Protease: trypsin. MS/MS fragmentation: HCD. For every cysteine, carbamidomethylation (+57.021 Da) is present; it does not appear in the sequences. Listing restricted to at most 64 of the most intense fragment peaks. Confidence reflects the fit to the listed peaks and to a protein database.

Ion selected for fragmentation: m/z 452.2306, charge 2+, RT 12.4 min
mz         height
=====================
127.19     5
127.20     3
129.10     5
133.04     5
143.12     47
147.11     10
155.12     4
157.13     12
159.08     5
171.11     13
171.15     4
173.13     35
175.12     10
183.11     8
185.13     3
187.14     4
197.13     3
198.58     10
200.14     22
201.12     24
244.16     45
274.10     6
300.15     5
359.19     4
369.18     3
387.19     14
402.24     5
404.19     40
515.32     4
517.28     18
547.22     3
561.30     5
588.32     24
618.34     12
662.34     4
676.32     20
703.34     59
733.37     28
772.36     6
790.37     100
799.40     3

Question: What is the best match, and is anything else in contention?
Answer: ISDAICPK
Estimated probability: 90%

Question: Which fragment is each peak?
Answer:
| m/z | ion |
|---|---|
| 129.10 | y1-H2O |
| 133.04 | imm. C(cam) |
| 147.11 | y1 |
| 157.13 | internal AI-CO |
| 173.13 | a2 |
| 183.11 | b2-H2O |
| 185.13 | internal AI |
| 201.12 | b2 |
| 244.16 | y2 |
| 274.10 | internal SDA |
| 300.15 | internal DAI |
| 359.19 | a4 |
| 369.18 | b4-H2O |
| 387.19 | b4 |
| 404.19 | y3 |
| 517.28 | y4 |
| 588.32 | y5 |
| 703.34 | y6 |
| 772.36 | y7-H2O |
| 790.37 | y7 |

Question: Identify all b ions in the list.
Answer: b2 and b4.

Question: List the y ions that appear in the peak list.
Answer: y1, y2, y3, y4, y5, y6 and y7.